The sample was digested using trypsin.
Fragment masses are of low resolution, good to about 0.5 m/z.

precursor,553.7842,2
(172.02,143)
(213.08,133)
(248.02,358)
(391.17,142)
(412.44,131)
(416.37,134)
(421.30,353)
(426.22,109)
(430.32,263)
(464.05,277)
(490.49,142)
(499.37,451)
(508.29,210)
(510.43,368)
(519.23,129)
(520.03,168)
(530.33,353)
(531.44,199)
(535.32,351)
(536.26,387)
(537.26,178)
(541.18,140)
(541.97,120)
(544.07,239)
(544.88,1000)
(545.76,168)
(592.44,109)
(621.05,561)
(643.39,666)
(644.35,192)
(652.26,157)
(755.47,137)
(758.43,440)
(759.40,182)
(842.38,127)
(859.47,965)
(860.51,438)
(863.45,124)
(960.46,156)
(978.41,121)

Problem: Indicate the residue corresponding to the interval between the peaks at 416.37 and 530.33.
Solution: The two peaks differ by 113.96; this matches asparagine (N), residue mass 114.04.

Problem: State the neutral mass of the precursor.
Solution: Evaluating 2 × (m/z − 1.00728) gives 1105.554 Da.

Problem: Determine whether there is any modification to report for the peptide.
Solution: Yes, record carbamidomethylation on C2.

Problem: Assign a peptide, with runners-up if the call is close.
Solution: SC[Carbamidomethyl]TDLNLRK, 99%

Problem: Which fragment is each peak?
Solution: 416.37: y3 | 530.33: y4 | 643.39: y5 | 758.43: y6 | 859.47: y7 | 430.32: y7^2+ | 510.43: y8^2+ | 248.02: b2 | 464.05: b4 | 960.46: b8 | 544.88: p-H2O^2+ | 644.35: y5 M+1 | 759.40: y6 M+1 | 860.51: y7 M+1

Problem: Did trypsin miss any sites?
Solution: 1, C-terminal to R8.